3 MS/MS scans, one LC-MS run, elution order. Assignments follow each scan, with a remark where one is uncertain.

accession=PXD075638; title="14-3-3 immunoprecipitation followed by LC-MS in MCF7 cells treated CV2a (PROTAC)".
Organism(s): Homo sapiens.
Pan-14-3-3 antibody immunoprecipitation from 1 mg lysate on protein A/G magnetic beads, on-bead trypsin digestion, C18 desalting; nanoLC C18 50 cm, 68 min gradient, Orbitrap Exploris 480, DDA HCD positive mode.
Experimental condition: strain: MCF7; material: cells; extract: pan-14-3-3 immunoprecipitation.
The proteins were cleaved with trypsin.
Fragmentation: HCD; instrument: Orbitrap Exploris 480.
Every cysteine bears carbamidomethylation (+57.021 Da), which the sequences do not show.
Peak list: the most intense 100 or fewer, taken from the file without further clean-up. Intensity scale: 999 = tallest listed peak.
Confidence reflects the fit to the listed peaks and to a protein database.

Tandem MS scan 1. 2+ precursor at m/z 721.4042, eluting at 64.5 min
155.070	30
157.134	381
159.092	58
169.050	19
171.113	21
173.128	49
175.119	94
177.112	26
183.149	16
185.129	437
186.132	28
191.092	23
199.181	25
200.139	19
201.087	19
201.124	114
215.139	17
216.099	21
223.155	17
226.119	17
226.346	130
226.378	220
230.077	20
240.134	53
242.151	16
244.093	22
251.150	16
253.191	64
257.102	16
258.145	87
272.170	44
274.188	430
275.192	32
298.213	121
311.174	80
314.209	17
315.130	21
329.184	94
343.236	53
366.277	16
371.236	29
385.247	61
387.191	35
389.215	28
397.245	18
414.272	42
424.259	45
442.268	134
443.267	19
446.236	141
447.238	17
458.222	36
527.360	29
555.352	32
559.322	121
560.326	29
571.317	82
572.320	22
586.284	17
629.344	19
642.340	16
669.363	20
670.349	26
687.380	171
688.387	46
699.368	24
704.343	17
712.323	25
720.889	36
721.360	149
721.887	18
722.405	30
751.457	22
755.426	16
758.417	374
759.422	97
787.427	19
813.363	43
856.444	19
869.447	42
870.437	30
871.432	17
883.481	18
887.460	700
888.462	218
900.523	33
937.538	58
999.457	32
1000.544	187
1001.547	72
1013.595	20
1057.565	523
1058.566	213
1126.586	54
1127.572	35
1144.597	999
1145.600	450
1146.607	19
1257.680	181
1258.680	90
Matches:
  ALISGIEAQLGDVR (99%)
Precursor mass error: +0.1 ppm | Share of listed intensity explained: 79% | Source protein: Keratin, type I cytoskeletal 19 (KRT19, P08727) | Organism: Homo sapiens
Assigned peaks: a2 (157.13), GI internal (171.11), IS-CO internal (173.13), y1 (175.12), b2 (185.13), b2 isotope (186.13), EA internal (201.09), IS internal (201.12), ISG-H2O internal (240.13), QL internal (242.15), ISG internal (258.15), y2 (274.19), y2 isotope (275.19), b3 (298.21), LIS internal (314.21), b4 (385.25), SGIE internal (387.19), y3 (389.22), a5 (414.27), b5-H2O (424.26), b5 (442.27), b5 isotope (443.27), y4 (446.24), y4 isotope (447.24), b6 (555.35), y5 (559.32), y5 isotope (560.33), y12++ (629.34), y6-H2O (669.36), y6-NH3 (670.35), y6 (687.38), y6 isotope (688.39), b8 (755.43), y7 (758.42), y7 isotope (759.42), y8-H2O (869.45), y8-NH3 (870.44), y8-NH3 isotope (871.43), b9 (883.48), y8 (887.46), y8 isotope (888.46), y9 (1000.54), y9 isotope (1001.55), y10 (1057.57), y10 isotope (1058.57), y11-H2O (1126.59), y11-NH3 (1127.57), y11 (1144.60), y11 isotope (1145.60), y11 2nd isotope (1146.61), y12 (1257.68), y12 isotope (1258.68)

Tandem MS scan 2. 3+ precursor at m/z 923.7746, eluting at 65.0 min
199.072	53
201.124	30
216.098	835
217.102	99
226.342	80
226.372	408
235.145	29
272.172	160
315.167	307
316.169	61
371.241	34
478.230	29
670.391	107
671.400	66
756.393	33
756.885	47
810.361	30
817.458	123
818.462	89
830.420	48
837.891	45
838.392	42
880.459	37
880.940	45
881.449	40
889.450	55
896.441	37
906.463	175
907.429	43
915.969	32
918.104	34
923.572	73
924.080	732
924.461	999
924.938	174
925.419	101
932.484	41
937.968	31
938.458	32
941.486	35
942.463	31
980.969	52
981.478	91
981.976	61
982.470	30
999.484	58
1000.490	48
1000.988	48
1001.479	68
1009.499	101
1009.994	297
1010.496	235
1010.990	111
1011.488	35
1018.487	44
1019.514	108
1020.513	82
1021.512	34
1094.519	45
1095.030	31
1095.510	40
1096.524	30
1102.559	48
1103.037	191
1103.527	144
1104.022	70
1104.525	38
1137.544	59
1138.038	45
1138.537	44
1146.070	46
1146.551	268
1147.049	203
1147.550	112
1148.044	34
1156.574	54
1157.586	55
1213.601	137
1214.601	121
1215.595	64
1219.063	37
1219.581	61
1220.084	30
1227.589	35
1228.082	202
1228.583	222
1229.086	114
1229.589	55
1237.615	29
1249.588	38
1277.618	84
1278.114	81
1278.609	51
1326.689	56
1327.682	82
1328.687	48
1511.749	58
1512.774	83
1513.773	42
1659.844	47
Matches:
  SQVYSWGSNTFGQ(deam)LGHSDFPTTVPR (80%)
  SQVYSWGSN(deam)TFGQLGHSDFPTTVPR (15%)
Source protein: Alsin (ALS2, Q96Q42) | Organism: Homo sapiens
Assigned peaks for the leading candidate: b2-NH3 (199.07), TV internal (201.12), b2 (216.10), b2 isotope (217.10), y2 (272.17), b3 (315.17), b3 isotope (316.17), y3 (371.24), b4 (478.23), y6 (670.39), y6 isotope (671.40), y14++ (756.89), y7 (817.46), y7 isotope (818.46), y15++ (830.42), y16++ (880.94), y16++ isotope (881.45), prec-NH3+++ (918.10), y8 (932.48), y17++ (937.97), y18++ (981.48), y18++ isotope (981.98), y18++ 2nd isotope (982.47), y19-NH3++ (1001.48), y19++ (1009.99), y19++ isotope (1010.50), y19++ 2nd isotope (1010.99), y19++ 3rd isotope (1011.49), y9 (1019.51), y9 isotope (1020.51), y9 2nd isotope (1021.51), y20-NH3++ (1094.52), y20-NH3++ isotope (1095.03), y20++ (1103.04), y21-H2O++ (1137.54), y21-H2O++ isotope (1138.04), y21-H2O++ 2nd isotope (1138.54), y21++ (1146.55), y21++ isotope (1147.05), y21++ 2nd isotope (1147.55), y21++ 3rd isotope (1148.04), y10 (1156.57), y10 isotope (1157.59), y11 (1213.60), y11 isotope (1214.60), y11 2nd isotope (1215.60), y22-H2O++ (1219.06), y22-NH3++ (1219.58), y22-NH3++ isotope (1220.08), y22++ (1228.08), y22++ isotope (1228.58), y22++ 2nd isotope (1229.09), y22++ 3rd isotope (1229.59), b23++ (1249.59), y23++ (1277.62), y23++ isotope (1278.11), y23++ 2nd isotope (1278.61), y12 (1326.69), y12 isotope (1327.68), y12 2nd isotope (1328.69), y14 (1512.77), y14 isotope (1513.77), y15 (1659.84)

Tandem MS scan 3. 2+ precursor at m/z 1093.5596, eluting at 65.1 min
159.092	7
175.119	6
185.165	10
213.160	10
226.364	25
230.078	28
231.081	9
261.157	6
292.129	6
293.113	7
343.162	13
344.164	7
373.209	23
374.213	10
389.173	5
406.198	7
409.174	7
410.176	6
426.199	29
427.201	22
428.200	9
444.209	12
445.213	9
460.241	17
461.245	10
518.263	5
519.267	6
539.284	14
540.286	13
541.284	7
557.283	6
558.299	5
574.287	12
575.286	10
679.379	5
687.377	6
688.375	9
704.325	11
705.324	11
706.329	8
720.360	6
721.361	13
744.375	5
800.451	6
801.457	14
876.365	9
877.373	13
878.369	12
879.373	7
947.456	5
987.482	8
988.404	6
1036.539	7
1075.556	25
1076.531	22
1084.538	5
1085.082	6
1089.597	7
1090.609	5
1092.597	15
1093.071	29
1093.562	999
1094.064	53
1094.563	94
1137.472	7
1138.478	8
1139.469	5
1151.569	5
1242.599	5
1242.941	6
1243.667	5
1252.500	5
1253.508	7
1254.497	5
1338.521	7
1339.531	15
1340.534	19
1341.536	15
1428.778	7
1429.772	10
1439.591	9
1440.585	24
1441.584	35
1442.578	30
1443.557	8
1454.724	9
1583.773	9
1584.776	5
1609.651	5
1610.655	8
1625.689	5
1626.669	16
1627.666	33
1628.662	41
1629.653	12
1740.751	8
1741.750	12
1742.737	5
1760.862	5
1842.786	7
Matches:
  VLYQVEGFVDKNN(deam)DLLYR (80%)
  VLYQVEGFVDKN(deam)NDLLYR (10%)
Source protein: Unconventional myosin-Ib (MYO1B, O43795) | Organism: Homo sapiens
Assigned peaks for the leading candidate: y1 (175.12), a2 (185.17), b2 (213.16), y5 (679.38), y16++ (987.48), y8 (1036.54), prec++ (1093.56), prec++ isotope (1094.06), prec++ 2nd isotope (1094.56), y9 (1151.57), y12 (1454.72), y13 (1583.77), y13 isotope (1584.78)